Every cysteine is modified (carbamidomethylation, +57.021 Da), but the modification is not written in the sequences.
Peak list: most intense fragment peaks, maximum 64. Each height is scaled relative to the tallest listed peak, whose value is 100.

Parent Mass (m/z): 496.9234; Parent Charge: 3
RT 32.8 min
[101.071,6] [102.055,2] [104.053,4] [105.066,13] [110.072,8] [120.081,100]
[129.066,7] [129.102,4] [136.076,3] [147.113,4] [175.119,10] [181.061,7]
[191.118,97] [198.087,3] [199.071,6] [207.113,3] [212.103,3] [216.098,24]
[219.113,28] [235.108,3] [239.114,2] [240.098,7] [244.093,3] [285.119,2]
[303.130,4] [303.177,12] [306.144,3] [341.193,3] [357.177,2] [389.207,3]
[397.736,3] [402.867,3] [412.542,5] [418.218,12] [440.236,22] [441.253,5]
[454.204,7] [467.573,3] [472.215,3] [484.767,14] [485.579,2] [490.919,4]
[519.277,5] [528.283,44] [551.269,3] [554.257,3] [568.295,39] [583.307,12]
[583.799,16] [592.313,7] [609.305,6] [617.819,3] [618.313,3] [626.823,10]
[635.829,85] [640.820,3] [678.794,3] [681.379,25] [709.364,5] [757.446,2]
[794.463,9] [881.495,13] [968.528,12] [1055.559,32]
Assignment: AFSQSSSLIQHQR - 99%
PTMs: none
Elemental formula: C63H101N21O21
Theoretical neutral mass: 1487.7481 Da
Precursor error: +0.2 ppm
Bonds covered: 12 of 12
Protein match: Zinc finger protein 79 (ZNF79, Q15937)
Residues: 229-241
Precursor neutral mass: 1487.748 Da
Order taken from the database: none
Explained peaks: 175.12 = y1, 303.18 = y2, 440.24 = y3, 568.30 = y4, 681.38 = y5, 341.19 = y5^2, 794.46 = y6, 397.74 = y6^2, 881.50 = y7, 441.25 = y7^2, 968.53 = y8, 484.77 = y8^2, 1055.56 = y9, 528.28 = y9^2, 592.31 = y10^2, 635.83 = y11^2, 709.36 = y12^2, 219.11 = b2, 306.14 = b3, 551.27 = y4-NH3, 519.28 = y9-H2O^2, 583.31 = y10-H2O^2, 583.80 = y10-NH3^2, 626.82 = y11-H2O^2, 191.12 = a2, 490.92 = parent-H2O^3, 198.09 = int(SQ-H2O), 207.11 = int(FS-CO), 216.10 = int(SQ), 235.11 = int(FS), 285.12 = int(SQS-H2O), 303.13 = int(SQS), 101.07 = imm Q, 110.07 = imm H, 120.08 = imm F

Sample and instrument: Sample from Homo sapiens. Sample conditions: strain: U2OS; material: cells; method: Q Exactive HF. Digestion: trypsin. For these spectra the fragmentation method was HCD.